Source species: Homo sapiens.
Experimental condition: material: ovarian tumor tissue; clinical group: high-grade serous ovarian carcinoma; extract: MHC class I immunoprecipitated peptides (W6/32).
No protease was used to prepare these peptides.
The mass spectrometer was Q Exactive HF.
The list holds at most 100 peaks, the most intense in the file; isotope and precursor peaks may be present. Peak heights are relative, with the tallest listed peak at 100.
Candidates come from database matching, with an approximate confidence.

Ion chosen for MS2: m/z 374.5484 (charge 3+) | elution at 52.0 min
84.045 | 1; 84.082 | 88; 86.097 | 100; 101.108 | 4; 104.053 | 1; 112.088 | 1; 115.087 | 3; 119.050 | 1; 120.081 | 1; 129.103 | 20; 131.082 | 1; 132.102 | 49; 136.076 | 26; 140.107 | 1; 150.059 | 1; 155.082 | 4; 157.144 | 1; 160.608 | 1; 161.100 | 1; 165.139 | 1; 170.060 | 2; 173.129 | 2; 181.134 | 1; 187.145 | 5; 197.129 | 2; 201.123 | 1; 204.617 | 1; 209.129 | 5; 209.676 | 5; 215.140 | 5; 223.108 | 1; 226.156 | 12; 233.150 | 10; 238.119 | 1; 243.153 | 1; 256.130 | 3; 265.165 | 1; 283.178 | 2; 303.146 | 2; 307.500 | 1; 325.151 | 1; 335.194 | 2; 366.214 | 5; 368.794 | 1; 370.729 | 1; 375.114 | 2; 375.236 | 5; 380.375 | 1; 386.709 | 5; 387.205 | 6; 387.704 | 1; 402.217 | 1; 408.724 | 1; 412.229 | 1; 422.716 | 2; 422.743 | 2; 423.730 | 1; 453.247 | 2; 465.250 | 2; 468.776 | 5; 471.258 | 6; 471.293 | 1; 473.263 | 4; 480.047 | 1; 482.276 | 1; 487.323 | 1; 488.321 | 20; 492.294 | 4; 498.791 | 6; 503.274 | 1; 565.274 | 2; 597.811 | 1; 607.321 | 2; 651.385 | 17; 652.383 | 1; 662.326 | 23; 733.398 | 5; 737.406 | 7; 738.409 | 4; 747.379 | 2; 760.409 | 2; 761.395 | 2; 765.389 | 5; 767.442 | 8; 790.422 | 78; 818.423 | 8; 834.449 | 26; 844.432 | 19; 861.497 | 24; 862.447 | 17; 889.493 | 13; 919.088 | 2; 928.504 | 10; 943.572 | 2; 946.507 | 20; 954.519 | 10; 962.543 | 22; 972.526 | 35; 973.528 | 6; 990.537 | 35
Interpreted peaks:
- 132.102: y1 +L
- 233.150: y2 +T
- 488.321: y4 +RV
- 651.385: y5 +Y
- 226.156: b2 +KP
- 283.178: b3 +G
- 471.258: b5 +TS
- 790.422: b7 +YR
- 889.493: b8 +V
- 990.537: b9 +T
- 215.140: y2-H2O
- 471.293: y4-NH3
- 209.129: b2-NH3
- 265.165: b3-H2O
- 366.214: b4-H2O
- 453.247: b5-H2O
- 386.709: b7-H2O++
- 387.205: b7-NH3++
- 972.526: b9-H2O
- 101.108: a1
- 861.497: a8
- 962.543: a9
- 155.082: int(PG)
- 173.129: int(VT-CO)
- 201.123: int(VT)
- 238.119: int(PGT-H2O)
- 256.130: int(PGT)
- 662.326: int(PGTSYR)
- 84.082: immonium K-NH3
- 86.097: immonium L/I
- 112.088: immonium R-NH3
- 136.076: immonium Y
- 387.704: b7-NH3++ isotope
- 652.383: y5 isotope
- 973.528: b9-H2O isotope
Candidate peptides: {"KPGTSYRVTL": "99%"}
Modifications: none; Intensity explained: 71%; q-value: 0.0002; Source protein: Spondin-1 (SPON1, Q9HCB6); Position in protein: 73-82; Organism: Homo sapiens; Measured neutral mass: 1120.623 Da; Stretches of unproven order: K1-P2, T4-S5